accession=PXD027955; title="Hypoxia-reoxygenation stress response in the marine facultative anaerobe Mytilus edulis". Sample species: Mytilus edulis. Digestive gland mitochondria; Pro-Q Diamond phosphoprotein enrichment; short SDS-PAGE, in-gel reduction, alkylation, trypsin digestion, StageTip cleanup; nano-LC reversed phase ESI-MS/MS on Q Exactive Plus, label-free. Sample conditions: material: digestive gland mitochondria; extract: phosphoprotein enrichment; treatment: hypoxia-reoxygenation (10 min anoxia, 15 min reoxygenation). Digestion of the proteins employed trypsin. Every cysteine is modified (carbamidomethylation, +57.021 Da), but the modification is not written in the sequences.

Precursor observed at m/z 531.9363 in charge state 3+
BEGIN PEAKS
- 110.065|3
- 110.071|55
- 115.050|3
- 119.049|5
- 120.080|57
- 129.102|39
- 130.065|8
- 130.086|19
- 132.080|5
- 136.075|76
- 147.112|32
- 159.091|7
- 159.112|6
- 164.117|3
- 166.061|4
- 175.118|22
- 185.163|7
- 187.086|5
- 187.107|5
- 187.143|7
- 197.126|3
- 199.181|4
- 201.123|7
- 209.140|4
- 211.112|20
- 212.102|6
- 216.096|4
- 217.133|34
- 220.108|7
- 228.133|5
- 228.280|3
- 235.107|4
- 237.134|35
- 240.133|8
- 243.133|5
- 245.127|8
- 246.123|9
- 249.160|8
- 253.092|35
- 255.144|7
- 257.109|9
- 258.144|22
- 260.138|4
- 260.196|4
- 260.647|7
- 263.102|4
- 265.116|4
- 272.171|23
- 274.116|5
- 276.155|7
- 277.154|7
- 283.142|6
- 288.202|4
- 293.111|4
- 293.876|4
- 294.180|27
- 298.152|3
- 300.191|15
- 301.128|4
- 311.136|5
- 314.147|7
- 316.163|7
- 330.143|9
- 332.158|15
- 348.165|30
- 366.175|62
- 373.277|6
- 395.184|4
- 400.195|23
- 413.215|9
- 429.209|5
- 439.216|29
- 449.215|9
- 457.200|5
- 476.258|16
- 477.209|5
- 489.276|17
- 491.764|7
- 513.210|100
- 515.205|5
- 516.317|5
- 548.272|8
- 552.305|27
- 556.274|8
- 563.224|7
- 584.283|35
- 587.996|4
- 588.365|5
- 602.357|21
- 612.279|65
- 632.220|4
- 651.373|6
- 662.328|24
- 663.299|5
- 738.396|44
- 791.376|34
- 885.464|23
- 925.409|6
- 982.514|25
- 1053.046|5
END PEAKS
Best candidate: HDLM[Oxidation]VPFSVLYEK
P(correct): 0.99
Could also be: -
Modified residues: oxidation on M4 | Mass error: -2.4 ppm | Share of listed intensity explained: 63% | Backbone bonds with an ion: 11 of 12 | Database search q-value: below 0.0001 | Source protein: Proliferation-associated protein 2G4,Proliferation-associated protein A,Curved DNA-binding protein,ERBB-3 BINDING PROTEIN 1 (MEDL_14634, A0A8S3QZ18) | Species: Mytilus edulis | Observed mass: 1592.787 Da | Order not fixed by the main ion series: H1-D2
Fragment assignments: Imm-H = 110.071, Imm-F = 120.080, y1-H2O+ = 129.102, y1-NH3+ = 130.086, Imm-Y = 136.075, y1+ = 147.112, internal SV-CO = 159.112, internal SV = 187.107, internal VP = 197.126, internal PF-CO = 217.133, internal FS = 235.107, internal PF = 245.127, internal LY-CO = 249.160, b2+ = 253.092, b4++ = 257.109, y2-H2O+ = 258.144, internal YE-CO = 265.116, y2+ = 276.155, internal LY = 277.154, internal YE = 293.111, internal SVL = 300.191, internal PFS-H2O = 314.147, internal PFS = 332.158, b3-H2O+ = 348.165, b3+ = 366.175, y3+ = 439.216, b4-CH4SO+ = 449.215, y8++ = 491.764, b4+ = 513.210, y4+ = 552.305, a5+ = 584.283, b5+ = 612.279, y5+ = 651.373, y6+ = 738.396, y7+ = 885.464, b8-H2O+ = 925.409, y8+ = 982.514